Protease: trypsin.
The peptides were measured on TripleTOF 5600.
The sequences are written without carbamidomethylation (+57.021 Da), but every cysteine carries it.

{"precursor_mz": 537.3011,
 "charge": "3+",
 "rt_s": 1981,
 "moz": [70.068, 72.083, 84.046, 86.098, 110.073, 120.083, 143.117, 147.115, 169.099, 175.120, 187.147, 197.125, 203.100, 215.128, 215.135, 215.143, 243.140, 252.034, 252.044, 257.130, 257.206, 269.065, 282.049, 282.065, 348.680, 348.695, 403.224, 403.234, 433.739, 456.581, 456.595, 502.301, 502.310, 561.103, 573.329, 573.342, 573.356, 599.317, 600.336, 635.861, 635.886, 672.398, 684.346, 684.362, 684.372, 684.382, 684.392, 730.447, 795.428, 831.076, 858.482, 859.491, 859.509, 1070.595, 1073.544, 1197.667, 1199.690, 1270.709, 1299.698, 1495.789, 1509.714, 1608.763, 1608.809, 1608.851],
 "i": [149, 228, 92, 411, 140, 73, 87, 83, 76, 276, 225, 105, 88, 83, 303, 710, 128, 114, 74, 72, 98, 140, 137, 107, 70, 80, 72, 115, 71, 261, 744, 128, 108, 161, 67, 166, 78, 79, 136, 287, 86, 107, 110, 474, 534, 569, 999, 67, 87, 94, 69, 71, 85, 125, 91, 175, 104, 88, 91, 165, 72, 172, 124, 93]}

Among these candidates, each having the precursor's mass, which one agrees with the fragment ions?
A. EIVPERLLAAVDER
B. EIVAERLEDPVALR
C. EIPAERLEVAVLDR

Answer: C
The b and y ions that match come to 2 for A, 3 for B and 10 for C.

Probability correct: 99%
Fragment annotation:
imm. P 70.068
imm. V 72.083
imm. E-H2O 84.046
imm. L/I 86.098
y1+ 175.120
a2+ 215.143
y4-NH3++ 243.140
y3+ 403.234
y12+++ 456.595
y4+ 502.301
y5+ 573.342
y10++ 600.336
y11++ 635.861
y6+ 672.398
y12++ 684.382
y10+ 1199.690
y11+ 1270.709